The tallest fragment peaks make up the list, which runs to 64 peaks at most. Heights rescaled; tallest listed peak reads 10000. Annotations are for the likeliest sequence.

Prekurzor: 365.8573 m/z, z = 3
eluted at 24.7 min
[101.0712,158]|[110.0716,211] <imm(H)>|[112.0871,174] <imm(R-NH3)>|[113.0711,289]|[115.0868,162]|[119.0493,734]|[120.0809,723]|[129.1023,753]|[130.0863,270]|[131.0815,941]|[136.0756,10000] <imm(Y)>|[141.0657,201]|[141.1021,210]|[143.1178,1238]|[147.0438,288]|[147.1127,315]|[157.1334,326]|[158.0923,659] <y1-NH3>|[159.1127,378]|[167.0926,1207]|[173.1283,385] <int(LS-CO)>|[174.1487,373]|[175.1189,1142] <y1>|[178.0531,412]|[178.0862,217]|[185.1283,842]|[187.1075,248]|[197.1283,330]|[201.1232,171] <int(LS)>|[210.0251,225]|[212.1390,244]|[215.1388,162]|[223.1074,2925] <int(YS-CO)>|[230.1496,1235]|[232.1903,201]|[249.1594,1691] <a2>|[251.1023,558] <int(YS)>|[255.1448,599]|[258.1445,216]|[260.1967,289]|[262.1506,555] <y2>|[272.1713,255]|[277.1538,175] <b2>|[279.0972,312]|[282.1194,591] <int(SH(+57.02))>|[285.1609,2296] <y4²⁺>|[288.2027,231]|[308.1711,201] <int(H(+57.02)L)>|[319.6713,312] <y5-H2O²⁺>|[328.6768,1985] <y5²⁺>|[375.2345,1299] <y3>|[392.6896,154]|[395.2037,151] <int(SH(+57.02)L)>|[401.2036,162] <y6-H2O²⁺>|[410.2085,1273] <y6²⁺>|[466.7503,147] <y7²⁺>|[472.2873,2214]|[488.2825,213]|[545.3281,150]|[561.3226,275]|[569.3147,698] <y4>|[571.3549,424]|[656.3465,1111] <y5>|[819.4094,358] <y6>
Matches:
1. YIYSH(+57.02)LSR, good, 90%
Monoisotopic mass: 1094.5509 Da
Share of listed intensity explained: 62%
Cleavages seen: 7 of 7
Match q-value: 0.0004
Stretches of unproven order: none

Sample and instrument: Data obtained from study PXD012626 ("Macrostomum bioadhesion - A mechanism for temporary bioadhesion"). The analysed material came from Macrostomum lignano. Conditions of this sample: strain: DV1; material: adhesive footprints. Proteolysis: trypsin. These are HCD spectra acquired on Q Exactive.